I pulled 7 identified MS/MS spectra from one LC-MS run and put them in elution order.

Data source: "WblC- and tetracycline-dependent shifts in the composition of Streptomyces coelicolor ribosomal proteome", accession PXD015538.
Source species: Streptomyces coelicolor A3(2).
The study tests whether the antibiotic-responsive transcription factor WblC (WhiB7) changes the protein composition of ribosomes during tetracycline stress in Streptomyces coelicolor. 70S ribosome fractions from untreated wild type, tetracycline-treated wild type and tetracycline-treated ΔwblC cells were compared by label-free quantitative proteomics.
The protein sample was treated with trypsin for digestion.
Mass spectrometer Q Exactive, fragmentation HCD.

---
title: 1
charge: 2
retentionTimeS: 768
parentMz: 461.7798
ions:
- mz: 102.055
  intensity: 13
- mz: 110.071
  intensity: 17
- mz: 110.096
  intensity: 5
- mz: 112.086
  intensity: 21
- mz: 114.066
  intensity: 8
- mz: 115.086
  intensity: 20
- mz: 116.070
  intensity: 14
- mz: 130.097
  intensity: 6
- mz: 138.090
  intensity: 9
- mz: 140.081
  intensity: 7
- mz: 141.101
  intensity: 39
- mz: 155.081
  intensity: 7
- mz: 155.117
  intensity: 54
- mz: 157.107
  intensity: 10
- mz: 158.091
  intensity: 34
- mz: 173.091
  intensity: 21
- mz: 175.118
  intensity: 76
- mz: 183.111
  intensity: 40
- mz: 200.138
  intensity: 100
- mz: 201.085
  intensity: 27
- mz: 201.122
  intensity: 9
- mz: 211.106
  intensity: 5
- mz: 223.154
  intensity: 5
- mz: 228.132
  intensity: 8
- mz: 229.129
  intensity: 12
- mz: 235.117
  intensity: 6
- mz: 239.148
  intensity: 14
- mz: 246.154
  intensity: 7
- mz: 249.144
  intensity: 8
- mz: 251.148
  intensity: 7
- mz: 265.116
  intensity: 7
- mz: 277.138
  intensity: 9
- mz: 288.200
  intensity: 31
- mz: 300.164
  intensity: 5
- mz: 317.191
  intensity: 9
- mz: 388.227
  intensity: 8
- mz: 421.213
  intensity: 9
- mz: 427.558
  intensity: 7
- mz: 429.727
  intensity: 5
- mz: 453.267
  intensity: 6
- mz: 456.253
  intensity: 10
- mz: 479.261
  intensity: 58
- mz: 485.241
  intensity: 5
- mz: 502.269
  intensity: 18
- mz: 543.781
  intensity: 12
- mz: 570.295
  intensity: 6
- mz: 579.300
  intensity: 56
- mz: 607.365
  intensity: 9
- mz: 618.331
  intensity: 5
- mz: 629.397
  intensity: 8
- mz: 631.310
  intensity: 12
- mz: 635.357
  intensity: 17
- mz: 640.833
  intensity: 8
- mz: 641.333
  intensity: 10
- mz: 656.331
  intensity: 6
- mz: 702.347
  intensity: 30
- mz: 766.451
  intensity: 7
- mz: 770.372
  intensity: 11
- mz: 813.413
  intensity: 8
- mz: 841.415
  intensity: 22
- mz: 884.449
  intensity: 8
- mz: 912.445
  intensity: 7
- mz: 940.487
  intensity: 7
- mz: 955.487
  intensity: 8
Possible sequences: {"RHLVEIR": "95%"}
Modified residues: none; Chemical formula: C40H71N15O10; Error: -6.3 ppm; Backbone bonds with an ion: 4 of 6; Species: Streptomyces coelicolor
Peak labels: 175.118 (y1), 158.091 (y1-NH3), 288.200 (y2), 112.086 (immonium R-NH3), 635.357 (b5), 110.071 (immonium H), 102.055 (immonium E), 157.107 (y1-H2O), 277.138 (b2-NH3), 607.365 (a5), 629.397 (y5), 766.451 (y6), 453.267 (prec-NH3(2+)), 618.331 (b5-NH3)

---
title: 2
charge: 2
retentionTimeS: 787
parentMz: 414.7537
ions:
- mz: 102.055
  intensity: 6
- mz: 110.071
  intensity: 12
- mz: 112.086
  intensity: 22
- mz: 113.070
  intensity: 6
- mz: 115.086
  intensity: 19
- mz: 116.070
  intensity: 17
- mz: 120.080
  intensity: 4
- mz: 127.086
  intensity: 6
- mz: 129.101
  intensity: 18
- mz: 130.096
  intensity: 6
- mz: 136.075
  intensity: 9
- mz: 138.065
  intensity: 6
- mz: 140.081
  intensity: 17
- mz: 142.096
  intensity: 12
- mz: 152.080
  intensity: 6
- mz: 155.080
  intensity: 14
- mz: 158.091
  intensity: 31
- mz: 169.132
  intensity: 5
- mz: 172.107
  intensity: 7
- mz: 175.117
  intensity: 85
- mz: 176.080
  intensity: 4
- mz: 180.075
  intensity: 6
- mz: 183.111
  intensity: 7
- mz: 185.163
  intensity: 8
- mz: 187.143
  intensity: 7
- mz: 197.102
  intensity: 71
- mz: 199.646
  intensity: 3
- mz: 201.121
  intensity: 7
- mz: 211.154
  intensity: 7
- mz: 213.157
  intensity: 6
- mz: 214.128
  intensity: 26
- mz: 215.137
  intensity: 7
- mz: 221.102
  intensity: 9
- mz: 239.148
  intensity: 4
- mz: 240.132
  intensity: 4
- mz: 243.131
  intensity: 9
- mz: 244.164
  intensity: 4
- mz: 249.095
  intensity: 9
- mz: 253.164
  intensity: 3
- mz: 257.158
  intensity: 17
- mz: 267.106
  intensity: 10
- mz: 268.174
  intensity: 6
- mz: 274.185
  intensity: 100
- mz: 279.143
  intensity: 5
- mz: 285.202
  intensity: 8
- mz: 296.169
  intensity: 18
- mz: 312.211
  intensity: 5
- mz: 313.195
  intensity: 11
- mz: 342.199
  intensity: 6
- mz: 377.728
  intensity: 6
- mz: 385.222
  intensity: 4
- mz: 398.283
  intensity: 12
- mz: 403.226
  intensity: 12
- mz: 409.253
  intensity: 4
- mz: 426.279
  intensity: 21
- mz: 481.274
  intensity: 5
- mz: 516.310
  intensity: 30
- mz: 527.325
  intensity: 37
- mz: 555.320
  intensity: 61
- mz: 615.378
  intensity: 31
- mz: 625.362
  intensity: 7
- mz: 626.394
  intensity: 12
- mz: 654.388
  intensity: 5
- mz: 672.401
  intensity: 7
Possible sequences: {"GRVLEVR": "99%"}
Modified residues: none; Chemical formula: C35H65N13O10; Error: -5.9 ppm; Backbone bonds with an ion: 5 of 6; Species: Streptomyces coelicolor
Peak labels: 274.185 (y2), 175.117 (y1), 197.102 (b2-NH3), 555.320 (b5), 527.325 (a5), 158.091 (y1-NH3), 615.378 (y5), 516.310 (y4), 214.128 (b2), 112.086 (immonium R-NH3), 426.279 (b4), 296.169 (b3-NH3), 257.158 (y2-NH3), 626.394 (a6), 403.226 (y3), 398.283 (a4), 313.195 (b3), 243.131 (int(LE)), 185.163 (int(VL-CO)), 285.202 (a3), 215.137 (int(LE-CO)), 102.055 (immonium E), 377.728 (y6-NH3(2+)), 213.157 (int(VL)), 342.199 (int(VLE)), 654.388 (b6), 409.253 (b4-NH3)

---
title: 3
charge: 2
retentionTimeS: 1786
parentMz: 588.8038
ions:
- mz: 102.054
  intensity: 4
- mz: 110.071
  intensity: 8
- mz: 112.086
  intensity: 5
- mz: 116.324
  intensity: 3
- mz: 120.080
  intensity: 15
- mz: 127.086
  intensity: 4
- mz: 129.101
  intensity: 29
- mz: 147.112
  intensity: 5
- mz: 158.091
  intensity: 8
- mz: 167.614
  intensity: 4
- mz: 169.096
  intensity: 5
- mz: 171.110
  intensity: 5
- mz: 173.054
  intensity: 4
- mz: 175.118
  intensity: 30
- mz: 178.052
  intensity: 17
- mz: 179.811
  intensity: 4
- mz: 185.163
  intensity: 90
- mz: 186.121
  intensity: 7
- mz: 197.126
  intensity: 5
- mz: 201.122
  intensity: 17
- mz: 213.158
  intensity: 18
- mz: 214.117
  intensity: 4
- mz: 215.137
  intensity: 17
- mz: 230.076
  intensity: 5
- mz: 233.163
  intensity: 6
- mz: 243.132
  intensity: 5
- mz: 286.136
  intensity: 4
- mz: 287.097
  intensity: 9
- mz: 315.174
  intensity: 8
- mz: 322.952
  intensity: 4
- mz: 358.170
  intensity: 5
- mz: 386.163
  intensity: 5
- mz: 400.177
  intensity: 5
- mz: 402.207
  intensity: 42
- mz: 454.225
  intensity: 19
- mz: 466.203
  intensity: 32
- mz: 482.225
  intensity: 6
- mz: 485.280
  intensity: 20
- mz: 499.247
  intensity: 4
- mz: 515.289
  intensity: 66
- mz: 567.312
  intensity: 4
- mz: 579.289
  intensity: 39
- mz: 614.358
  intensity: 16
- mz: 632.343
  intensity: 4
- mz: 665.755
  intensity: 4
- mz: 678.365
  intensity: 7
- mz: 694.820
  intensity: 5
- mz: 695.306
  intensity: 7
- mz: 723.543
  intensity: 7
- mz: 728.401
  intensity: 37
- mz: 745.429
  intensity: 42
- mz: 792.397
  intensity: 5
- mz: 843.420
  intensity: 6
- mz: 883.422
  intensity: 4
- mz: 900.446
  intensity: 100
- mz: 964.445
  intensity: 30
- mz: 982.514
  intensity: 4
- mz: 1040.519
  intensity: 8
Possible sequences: {"VLGDNVISGM[Oxidation]R": "99%"}
Modified residues: oxidation on M10; Chemical formula: C48H85N15O17S; Error: -3.2 ppm; Backbone bonds with an ion: 6 of 10; Species: Streptomyces coelicolor
Peak labels: 900.446 (y9-CH4SO), 185.163 (a2), 515.289 (y5-CH4SO), 402.207 (y4-CH4SO), 579.289 (y5), 728.401 (y7-CH4SO), 466.203 (y4), 175.118 (y1), 964.445 (y9), 213.158 (b2), 614.358 (y6-CH4SO), 287.097 (int(GDN)), 315.174 (y3-CH4SO), 158.091 (y1-NH3), 482.225 (b5-NH3), 792.397 (y7), 386.163 (int(GDNV)), 400.177 (int(LGDN)), 112.086 (immonium R-NH3), 286.136 (int(LGD)), 499.247 (b5)

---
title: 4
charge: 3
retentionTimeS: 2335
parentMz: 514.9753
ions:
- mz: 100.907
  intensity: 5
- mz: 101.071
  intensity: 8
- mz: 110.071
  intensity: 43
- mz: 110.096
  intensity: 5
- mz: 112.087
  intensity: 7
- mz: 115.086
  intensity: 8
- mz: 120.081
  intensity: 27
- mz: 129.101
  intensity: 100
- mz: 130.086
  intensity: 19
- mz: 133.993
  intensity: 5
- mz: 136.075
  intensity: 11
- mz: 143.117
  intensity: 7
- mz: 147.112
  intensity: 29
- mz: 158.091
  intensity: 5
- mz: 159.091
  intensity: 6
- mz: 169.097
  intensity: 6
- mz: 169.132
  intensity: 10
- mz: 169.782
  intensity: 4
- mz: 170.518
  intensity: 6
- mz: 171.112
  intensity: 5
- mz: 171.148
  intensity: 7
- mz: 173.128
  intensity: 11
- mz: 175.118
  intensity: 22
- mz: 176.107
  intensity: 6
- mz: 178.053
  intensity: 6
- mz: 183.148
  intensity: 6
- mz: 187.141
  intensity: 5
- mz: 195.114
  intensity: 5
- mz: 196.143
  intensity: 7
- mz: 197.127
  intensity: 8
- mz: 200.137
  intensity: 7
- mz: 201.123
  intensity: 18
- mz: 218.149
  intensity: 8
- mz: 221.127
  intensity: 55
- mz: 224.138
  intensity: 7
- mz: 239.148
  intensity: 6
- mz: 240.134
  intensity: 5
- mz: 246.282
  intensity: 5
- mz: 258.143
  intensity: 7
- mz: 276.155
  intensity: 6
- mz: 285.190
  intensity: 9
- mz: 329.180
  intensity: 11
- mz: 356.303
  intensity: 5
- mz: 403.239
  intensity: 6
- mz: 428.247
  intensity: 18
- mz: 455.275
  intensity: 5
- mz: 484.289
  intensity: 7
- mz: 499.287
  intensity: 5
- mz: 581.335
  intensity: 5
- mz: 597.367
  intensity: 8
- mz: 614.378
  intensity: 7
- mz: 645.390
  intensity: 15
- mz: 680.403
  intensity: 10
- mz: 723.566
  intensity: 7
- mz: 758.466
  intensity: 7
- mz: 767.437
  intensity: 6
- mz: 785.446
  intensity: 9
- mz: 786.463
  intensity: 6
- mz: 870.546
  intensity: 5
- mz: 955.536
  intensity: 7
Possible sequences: {"VVRELTSLGLKEAK": "90%"}
Modified residues: none; Chemical formula: C68H123N19O21; Error: -6.5 ppm; Backbone bonds with an ion: 6 of 13; Species: Streptomyces coelicolor
Peak labels: 129.101 (y1-H2O), 147.112 (y1), 130.086 (y1-NH3), 428.247 (int(GLKE)), 201.123 (y2-NH3), 645.390 (y6), 329.180 (y3-H2O), 680.403 (b6-H2O), 785.446 (b7), 597.367 (b5), 218.149 (y2), 258.143 (int(SLG)), 171.148 (a2), 200.137 (y2-H2O), 484.289 (b4), 112.087 (immonium R-NH3), 758.466 (y7), 767.437 (b7-H2O), 240.134 (int(SLG-H2O))

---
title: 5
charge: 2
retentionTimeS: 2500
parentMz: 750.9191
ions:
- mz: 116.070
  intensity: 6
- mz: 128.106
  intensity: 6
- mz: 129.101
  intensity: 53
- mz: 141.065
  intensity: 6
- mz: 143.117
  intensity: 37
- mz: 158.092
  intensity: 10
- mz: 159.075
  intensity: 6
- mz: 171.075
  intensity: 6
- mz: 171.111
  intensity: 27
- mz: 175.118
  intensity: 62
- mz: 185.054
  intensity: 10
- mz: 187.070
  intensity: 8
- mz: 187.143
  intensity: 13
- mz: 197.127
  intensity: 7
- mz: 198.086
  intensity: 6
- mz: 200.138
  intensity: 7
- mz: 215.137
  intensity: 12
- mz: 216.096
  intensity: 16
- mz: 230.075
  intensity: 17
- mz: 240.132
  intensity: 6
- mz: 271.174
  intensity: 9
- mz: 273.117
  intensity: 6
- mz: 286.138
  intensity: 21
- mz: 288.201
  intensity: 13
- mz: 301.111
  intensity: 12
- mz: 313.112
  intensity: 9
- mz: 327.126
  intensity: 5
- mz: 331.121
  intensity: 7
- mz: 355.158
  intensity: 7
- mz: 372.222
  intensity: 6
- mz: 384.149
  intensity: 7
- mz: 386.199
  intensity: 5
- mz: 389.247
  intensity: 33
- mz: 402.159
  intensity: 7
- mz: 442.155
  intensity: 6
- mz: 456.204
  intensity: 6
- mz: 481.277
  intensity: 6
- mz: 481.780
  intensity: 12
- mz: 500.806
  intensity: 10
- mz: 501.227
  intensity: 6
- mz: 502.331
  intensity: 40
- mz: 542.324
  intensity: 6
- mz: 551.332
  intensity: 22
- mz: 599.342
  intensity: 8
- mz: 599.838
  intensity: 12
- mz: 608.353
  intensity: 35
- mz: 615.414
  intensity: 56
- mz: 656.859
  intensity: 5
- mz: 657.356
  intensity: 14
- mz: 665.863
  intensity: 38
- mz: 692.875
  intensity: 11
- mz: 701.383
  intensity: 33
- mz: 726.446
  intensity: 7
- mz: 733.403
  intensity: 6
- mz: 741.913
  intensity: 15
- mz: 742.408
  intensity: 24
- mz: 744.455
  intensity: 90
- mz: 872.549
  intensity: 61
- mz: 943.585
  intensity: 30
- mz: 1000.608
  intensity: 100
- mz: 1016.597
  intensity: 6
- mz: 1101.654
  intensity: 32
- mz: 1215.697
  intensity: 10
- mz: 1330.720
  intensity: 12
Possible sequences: {"VADNTGAKEILTIR": "99%"}
Modified residues: none; Chemical formula: C64H113N19O22; Error: -4.7 ppm; Backbone bonds with an ion: 13 of 13; Species: Streptomyces coelicolor
Peak labels: 1000.608 (y9), 744.455 (y6), 175.118 (y1), 872.549 (y7), 615.414 (y5), 502.331 (y4), 665.863 (y12(2+)), 143.117 (a2), 608.353 (y11(2+)), 701.383 (y13(2+)), 389.247 (y3), 1101.654 (y10), 943.585 (y8), 171.111 (b2), 742.408 (prec-NH3(2+)), 551.332 (y10(2+)), 286.138 (b3), 230.075 (int(DN)), 216.096 (int(NT)), 741.913 (prec-H2O(2+)), 657.356 (y12-NH3(2+)), 187.143 (int(LT-CO)), 288.201 (y2), 215.137 (int(LT)), 1330.720 (y12), 301.111 (int(ADN)), 599.838 (y11-NH3(2+)), 692.875 (y13-NH3(2+)), 1215.697 (y11), 158.092 (y1-NH3), 500.806 (y9(2+)), 271.174 (y2-NH3), 313.112 (int(DNT-H2O)), 187.070 (int(AD)), 599.342 (y11-H2O(2+)), 726.446 (y6-H2O), 200.138 (int(AK)), 197.127 (int(LT-H2O)), 402.159 (int(ADNT)), 331.121 (int(DNT)), 273.117 (int(NTG)), 159.075 (int(TG)), 542.324 (y10-H2O(2+)), 198.086 (int(NT-H2O)), 501.227 (b5), 141.065 (int(TG-H2O)), 372.222 (y3-NH3), 656.859 (y12-H2O(2+)), 386.199 (int(GAKE))

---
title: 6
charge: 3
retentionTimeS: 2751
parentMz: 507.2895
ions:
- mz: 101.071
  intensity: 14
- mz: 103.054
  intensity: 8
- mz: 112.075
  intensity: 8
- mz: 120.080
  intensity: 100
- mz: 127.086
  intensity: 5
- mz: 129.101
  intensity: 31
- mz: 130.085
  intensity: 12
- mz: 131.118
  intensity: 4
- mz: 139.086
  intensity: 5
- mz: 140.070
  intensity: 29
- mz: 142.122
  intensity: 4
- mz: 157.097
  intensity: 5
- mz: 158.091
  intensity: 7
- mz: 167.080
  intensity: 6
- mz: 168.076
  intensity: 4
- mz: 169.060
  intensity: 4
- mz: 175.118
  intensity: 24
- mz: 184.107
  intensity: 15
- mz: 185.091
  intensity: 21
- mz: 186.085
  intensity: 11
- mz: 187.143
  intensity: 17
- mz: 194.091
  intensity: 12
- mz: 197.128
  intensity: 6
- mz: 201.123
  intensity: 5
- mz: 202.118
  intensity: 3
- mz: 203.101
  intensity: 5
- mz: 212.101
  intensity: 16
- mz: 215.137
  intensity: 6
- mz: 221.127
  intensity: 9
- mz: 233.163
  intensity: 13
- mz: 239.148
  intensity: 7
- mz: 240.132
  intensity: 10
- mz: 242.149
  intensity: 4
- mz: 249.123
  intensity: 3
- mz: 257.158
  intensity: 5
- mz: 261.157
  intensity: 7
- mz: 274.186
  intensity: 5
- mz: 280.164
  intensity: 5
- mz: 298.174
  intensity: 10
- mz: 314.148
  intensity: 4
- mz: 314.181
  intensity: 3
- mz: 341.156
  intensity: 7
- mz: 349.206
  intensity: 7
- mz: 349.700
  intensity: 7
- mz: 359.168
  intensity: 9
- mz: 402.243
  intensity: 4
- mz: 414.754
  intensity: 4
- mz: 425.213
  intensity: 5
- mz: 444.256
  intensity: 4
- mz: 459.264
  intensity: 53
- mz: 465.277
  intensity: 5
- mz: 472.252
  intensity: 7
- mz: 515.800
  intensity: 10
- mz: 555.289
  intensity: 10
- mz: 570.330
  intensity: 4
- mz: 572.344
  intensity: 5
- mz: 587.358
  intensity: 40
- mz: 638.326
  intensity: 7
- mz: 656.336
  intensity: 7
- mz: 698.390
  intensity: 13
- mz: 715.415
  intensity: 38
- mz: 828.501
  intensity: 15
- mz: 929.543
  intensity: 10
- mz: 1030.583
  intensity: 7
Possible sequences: {"QTFLTTLQKGQVR": "99%"}
Modified residues: none; Chemical formula: C67H114N20O20; Error: -3.4 ppm; Backbone bonds with an ion: 10 of 12; Species: Streptomyces coelicolor
Peak labels: 120.080 (immonium F), 459.264 (y4), 587.358 (y5), 715.415 (y6), 175.118 (y1), 185.091 (int(TT-H2O)), 187.143 (int(LT-CO)), 212.101 (b2-H2O), 828.501 (y7), 101.071 (a1), 698.390 (y6-NH3), 233.163 (int(FL-CO)), 186.085 (int(GQ)), 515.800 (y9(2+)), 929.543 (y8), 221.127 (int(TF-CO)), 359.168 (b3-H2O), 158.091 (y1-NH3), 1030.583 (y9), 349.700 (y6-NH3(2+)), 472.252 (b4-H2O), 261.157 (int(FL)), 197.128 (int(LT-H2O)), 215.137 (int(LT)), 257.158 (y2-NH3), 203.101 (int(TT)), 274.186 (y2), 572.344 (y10(2+)), 465.277 (y8(2+)), 570.330 (y5-NH3), 242.149 (int(LQ)), 414.754 (y7(2+)), 402.243 (y3), 314.181 (int(QKG)), 249.123 (int(TF)), 202.118 (a2)

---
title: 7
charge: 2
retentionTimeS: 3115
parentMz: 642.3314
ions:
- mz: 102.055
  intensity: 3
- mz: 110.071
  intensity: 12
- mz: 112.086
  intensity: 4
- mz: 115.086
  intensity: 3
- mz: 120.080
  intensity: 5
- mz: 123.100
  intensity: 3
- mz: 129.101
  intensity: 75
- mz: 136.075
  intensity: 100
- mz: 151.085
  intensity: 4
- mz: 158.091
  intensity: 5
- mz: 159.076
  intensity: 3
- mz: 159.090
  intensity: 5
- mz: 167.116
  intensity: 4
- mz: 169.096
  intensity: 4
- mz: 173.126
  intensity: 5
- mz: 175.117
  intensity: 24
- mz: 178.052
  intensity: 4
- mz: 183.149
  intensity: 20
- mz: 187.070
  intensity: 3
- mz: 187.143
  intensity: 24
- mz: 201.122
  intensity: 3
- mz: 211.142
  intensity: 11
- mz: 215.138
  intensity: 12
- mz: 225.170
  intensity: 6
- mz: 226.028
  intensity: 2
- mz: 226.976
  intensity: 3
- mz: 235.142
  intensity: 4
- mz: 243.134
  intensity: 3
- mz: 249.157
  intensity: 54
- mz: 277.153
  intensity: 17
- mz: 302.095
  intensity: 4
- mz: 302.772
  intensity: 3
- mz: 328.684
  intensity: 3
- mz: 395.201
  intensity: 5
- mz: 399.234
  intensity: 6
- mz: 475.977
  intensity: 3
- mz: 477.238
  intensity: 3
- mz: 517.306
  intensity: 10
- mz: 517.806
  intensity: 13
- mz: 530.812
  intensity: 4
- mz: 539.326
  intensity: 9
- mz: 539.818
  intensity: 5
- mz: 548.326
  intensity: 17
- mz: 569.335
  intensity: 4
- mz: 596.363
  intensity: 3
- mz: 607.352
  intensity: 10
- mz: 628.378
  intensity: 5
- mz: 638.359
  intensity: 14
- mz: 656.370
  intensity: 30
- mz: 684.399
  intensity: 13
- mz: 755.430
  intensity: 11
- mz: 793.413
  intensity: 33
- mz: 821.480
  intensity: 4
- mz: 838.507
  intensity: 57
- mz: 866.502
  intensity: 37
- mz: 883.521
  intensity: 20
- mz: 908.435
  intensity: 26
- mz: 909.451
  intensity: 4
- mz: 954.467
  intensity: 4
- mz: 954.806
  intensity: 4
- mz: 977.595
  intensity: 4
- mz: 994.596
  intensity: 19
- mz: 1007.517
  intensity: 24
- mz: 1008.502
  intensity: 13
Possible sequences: {"LYVDGELVGYR": "99%"}
Modified residues: none; Chemical formula: C59H90N14O18; Error: -5.8 ppm; Backbone bonds with an ion: 6 of 10; Species: Streptomyces coelicolor
Peak labels: 136.075 (immonium Y), 249.157 (a2), 793.413 (y7), 908.435 (y8), 1007.517 (y9), 175.117 (y1), 277.153 (b2), 607.352 (y5), 395.201 (y3), 158.091 (y1-NH3), 302.095 (int(DGE)), 112.086 (immonium R-NH3), 477.238 (y4-NH3), 102.055 (immonium E)